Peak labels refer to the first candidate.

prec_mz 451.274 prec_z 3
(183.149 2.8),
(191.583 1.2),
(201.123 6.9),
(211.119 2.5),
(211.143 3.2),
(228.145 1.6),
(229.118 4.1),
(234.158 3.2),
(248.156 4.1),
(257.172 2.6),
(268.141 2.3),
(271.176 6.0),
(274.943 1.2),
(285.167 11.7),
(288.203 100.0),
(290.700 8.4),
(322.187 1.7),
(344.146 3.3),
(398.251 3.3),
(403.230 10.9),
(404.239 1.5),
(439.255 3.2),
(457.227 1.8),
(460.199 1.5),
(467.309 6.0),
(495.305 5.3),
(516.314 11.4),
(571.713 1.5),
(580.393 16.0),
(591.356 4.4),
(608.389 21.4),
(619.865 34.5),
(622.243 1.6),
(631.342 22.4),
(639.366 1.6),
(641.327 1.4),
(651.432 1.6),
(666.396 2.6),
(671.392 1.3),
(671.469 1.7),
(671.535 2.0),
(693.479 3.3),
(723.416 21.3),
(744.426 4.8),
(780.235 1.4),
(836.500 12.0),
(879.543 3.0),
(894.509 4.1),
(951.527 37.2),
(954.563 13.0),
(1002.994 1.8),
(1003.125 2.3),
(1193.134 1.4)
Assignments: 288.203 = y2 +LR, 403.230 = y3 +D, 516.314 = y4 +L, 631.342 = y5 +D, 744.426 = y6 +L, 954.563 = y8 +PI, 591.356 = y10^2 +AR, 619.865 = y11^2 +G, 398.251 = b4, 495.305 = b5 +P, 248.156 = b5^2, 608.389 = b6 +I, 836.500 = b8 +LD, 271.176 = y2-NH3, 467.309 = a5, 580.393 = a6, 183.149 = internal PI-CO, 201.123 = internal LD-CO, 211.143 = internal PI, 228.145 = internal AR, 229.118 = internal LD, 285.167 = internal GAR, 344.146 = internal DLD, 439.255 = internal PILD, 457.227 = internal LDLD
Possible sequences:
- LGARPILDLDLR | 99%
Mods: none
Calculated mass: 1350.7983 Da
Share of listed intensity explained: 73%
Bond coverage: 9 of 11
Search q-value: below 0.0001
Organism: Chlorobaculum tepidum
Measured neutral mass: 1350.800 Da

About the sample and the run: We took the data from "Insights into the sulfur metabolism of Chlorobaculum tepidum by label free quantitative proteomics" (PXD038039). The sample was sourced from Chlorobaculum tepidum TLS. Sample details: material: whole cell lysate; time: 40 hours post incubation. Digestion protease: trypsin. For these spectra the fragmentation method was HCD.